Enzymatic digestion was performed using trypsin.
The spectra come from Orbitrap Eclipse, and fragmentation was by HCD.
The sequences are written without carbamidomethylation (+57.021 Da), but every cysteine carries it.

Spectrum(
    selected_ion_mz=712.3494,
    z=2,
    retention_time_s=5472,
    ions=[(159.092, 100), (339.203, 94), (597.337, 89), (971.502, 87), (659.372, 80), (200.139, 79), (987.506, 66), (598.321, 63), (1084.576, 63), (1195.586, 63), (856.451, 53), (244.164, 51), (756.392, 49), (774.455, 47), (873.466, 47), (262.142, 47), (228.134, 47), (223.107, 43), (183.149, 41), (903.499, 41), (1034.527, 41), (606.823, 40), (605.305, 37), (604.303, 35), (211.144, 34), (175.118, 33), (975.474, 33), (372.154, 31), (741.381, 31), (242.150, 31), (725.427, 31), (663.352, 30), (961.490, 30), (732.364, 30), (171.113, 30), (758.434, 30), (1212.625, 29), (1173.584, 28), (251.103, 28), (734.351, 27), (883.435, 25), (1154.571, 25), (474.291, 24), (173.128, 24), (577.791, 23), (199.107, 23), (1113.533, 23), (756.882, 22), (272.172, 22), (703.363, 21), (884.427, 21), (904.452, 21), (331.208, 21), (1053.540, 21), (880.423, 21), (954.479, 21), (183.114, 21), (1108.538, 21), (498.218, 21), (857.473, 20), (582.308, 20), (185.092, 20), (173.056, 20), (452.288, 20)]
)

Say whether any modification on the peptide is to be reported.
None to report.

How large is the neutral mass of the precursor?
(m/z − 1.00728) × 2 = 1422.684 Da.

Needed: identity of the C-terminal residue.
Lysine, i.e. K.

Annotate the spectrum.
262.142 y2 +DK | 474.291 y4 +LV | 659.372 y6 +GQ | 758.434 y7 +V | 873.466 y8 +D | 987.506 y9 +N | 1173.584 y10 +W | 251.103 b2 +YS | 856.451 y8-17 | 223.107 a2 | 159.092 imm W

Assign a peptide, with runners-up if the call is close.
YSWNDVGQLVDK (confidence 90%)

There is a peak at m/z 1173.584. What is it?
Ion y10 is the peak at m/z 1173.584: the last 10 residues (WNDVGQLVDK), charge 1+.

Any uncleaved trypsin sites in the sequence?
Missed sites: 0.

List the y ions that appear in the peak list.
y2, y4, y6, y7, y8, y9 and y10.